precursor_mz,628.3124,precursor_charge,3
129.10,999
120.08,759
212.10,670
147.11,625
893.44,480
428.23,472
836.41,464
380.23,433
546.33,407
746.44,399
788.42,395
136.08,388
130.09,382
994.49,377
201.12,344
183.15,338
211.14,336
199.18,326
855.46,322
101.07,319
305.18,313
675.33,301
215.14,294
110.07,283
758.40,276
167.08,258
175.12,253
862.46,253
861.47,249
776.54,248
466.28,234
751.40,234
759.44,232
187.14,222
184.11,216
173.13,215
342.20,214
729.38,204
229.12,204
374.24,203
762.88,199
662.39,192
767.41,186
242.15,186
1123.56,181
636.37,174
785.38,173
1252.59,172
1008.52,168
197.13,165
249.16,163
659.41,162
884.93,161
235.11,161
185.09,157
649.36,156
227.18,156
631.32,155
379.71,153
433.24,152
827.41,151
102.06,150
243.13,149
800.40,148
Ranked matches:
* PNFGSKEDFDSLLQSAK [0.99]
Molecular formula: C83H127N21O29; Backbone bonds with an ion: 13 of 16; Protein match: Amino acid transporter heavy chain SLC3A2 (SLC3A2, P08195); Location: 282-298
Peak identities: [(147.11, "y1+"), (305.18, "y3+"), (433.24, "y4+"), (546.33, "y5+"), (659.41, "y6+"), (746.44, "y7+"), (861.47, "y8+"), (1008.52, "y9+"), (1123.56, "y10+"), (1252.59, "y11+"), (762.88, "y14++"), (836.41, "y15++"), (893.44, "y16++"), (212.10, "b2+"), (631.32, "b6+"), (129.10, "y1-H2O+"), (130.09, "y1-NH3+"), (201.12, "y2-NH3+"), (827.41, "y15-H2O++"), (884.93, "y16-NH3++"), (184.11, "a2+"), (101.07, "imm(Q)"), (102.06, "imm(E)"), (120.08, "imm(F)")]

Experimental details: Species sampled: Homo sapiens. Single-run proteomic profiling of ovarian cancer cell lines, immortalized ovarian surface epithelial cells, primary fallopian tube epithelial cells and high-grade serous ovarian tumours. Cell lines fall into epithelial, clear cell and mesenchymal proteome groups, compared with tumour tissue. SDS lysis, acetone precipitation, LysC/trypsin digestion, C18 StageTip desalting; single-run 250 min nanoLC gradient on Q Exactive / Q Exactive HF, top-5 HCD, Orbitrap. Conditions of this sample: material: cell line; strain: OVISE. Fragmentation by HCD.